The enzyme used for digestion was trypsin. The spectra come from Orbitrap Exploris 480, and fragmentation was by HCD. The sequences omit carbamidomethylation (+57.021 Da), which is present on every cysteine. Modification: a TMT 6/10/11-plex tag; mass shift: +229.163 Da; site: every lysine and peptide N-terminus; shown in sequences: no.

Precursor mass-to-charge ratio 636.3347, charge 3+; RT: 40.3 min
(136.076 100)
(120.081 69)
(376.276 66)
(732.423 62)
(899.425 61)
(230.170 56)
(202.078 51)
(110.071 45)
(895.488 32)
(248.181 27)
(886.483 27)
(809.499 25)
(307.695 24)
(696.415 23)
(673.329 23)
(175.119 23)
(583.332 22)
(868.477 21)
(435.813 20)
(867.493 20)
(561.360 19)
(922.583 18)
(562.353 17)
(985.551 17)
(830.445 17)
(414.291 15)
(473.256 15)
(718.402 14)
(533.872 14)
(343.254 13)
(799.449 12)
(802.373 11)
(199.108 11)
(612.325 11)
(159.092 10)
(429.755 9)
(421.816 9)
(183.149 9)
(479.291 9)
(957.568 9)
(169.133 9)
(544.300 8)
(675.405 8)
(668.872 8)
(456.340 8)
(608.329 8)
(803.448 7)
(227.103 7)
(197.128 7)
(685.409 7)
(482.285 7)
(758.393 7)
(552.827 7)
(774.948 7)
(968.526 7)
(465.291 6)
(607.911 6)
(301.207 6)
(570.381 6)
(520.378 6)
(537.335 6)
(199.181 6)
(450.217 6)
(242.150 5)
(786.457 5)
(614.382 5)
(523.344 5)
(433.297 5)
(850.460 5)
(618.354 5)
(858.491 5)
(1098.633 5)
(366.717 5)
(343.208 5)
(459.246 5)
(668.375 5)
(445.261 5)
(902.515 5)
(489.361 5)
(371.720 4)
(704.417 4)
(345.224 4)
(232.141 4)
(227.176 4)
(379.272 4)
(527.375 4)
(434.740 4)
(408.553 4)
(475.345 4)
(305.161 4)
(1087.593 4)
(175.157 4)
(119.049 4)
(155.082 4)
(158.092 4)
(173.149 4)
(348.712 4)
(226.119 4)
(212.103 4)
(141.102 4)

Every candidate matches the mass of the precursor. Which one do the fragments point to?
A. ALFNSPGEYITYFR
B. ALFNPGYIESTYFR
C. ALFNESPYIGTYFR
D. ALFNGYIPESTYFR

D.

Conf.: 99%
Identified fragments:
ion	m/z
Imm-F	120.081
Imm-Y	136.076
y(1)-NH3	158.092
y(1)	175.119
tag ion	230.170
b(1)	301.207
y(2)-NH3	305.161
b(2)	414.291
y(7)^2+	450.217
b(3)	561.360
y(5)	673.329
b(4)	675.405
b(5)	732.423
y(6)	802.373
a(6)	867.493
b(6)	895.488
y(7)	899.425